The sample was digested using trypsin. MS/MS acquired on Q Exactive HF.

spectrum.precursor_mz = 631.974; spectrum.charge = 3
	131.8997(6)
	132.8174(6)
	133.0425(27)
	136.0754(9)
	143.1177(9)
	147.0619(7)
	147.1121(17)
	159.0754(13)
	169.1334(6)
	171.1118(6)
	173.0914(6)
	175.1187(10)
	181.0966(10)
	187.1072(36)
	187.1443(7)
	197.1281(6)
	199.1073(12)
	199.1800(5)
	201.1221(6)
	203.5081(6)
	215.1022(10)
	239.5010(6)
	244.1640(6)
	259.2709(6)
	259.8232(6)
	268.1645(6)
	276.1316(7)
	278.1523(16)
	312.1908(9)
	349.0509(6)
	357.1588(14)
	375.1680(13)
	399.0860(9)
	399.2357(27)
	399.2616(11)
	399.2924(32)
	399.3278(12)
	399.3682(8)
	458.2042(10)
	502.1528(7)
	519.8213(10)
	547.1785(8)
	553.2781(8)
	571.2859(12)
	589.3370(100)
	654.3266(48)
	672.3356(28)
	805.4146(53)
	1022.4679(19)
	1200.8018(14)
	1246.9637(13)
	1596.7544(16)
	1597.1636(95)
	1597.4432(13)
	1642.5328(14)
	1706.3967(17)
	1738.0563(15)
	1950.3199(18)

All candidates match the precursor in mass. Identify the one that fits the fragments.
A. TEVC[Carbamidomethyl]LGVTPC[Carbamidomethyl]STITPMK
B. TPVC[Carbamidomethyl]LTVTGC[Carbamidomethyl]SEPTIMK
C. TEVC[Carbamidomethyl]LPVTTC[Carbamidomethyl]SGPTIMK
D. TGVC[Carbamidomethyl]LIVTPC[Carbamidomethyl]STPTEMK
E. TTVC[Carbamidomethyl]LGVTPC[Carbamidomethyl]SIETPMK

The answer is B. A count of matched b and y ions gives 3 for A, 10 for B, 3 for C, 3 for D and 3 for E.

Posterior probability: 99%
Ions assigned:
| m/z | ion |
|---|---|
| 147.1121 | y1 |
| 278.1523 | y2 |
| 589.3370 | y5 |
| 805.4146 | y7 |
| 1022.4679 | y9 |
| 1596.7544 | y14 |
| 199.1073 | b2 |
| 458.2042 | b4 |
| 571.2859 | b5 |
| 672.3356 | b6 |
| 181.0966 | b2-H2O |
| 553.2781 | b5-H2O |
| 654.3266 | b6-H2O |
| 171.1118 | a2 |
| 312.1908 | internal PTI |
| 357.1588 | internal PVC[Carbamidomethyl] |
| 375.1680 | internal C[Carbamidomethyl]LT |
| 133.0425 | Imm-C(cam) |